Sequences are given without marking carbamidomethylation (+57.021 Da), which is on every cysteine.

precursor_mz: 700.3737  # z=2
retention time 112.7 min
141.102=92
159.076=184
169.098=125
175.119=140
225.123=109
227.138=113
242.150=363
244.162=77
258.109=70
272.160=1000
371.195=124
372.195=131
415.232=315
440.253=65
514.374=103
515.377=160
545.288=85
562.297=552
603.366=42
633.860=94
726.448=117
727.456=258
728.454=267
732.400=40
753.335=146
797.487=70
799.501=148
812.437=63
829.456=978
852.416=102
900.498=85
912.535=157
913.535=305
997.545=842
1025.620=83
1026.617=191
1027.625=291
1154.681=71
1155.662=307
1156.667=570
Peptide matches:
1. TGLMPAPGLPNGFK (near certain)
Elemental formula: C64H102N16O17S | Calculated mass: 1398.7330 Da | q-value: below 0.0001 | Protein match: Tol-Pal system protein TolB (tolB, Q6MRB2) | Protein positions: 94-107 | Species: Bdellovibrio bacteriovorus | Observed mass: 1398.733 Da
Labelled peaks: PA-CO internal (141.102), b2+ (159.076), PA internal (169.098), a3+ (244.162), b3+ (272.160), y8++ (415.232), y5+ (562.297), y7+ (732.400), y8+ (829.456), y9+ (900.498), y10+ (997.545)

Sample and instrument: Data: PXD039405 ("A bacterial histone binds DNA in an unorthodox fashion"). Cleavage enzyme: trypsin. Fragmentation: HCD.